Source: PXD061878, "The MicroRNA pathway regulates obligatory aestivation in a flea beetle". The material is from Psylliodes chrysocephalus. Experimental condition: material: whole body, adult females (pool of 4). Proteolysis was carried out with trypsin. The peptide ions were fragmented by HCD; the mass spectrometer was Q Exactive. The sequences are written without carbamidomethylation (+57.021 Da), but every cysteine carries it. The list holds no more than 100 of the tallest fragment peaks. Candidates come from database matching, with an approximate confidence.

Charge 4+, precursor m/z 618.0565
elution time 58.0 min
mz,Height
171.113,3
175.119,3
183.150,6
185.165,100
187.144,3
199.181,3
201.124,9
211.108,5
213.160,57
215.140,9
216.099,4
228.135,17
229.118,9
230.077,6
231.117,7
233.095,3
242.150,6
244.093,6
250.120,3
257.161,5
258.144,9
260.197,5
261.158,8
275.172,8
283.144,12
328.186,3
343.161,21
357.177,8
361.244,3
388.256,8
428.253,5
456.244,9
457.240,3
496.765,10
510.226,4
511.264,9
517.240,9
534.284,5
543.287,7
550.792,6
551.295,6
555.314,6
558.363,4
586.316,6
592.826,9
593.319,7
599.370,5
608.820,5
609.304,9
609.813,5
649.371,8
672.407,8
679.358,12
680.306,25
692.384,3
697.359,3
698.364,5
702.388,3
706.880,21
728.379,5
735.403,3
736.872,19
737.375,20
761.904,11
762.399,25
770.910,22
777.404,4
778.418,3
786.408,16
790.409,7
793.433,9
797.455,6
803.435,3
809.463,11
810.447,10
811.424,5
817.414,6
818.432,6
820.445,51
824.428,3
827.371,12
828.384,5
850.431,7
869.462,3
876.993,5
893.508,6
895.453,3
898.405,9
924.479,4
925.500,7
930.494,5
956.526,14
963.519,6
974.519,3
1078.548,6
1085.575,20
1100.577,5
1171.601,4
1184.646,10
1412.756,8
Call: KCDIYFAVDSVAHIDNPYTLK - 0.99
Elemental formula: C112H169N27O34S
Error: -3.1 ppm
Matched intensity: 19%
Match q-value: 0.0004
Neutral mass: 2468.197 Da
Order not fixed by the main ion series: K1-I4, S10-V11, N16-Y18, L20-K21
Fragment ions: 250.120 -> b4-18^2+, 260.197 -> y2, 361.244 -> y3, 517.240 -> b4, 550.792 -> y9^2+, 551.295 -> y9^2+ iso1, 586.316 -> y10^2+, 679.358 -> y12^2+, 680.306 -> b5, 735.403 -> y6, 736.872 -> y13^2+, 737.375 -> y13^2+ iso1, 777.404 -> y14-18^2+, 786.408 -> y14^2+, 827.371 -> b6, 850.431 -> y7, 895.453 -> y16^2+, 898.405 -> b7, 963.519 -> y8, 1100.577 -> y9, 1171.601 -> y10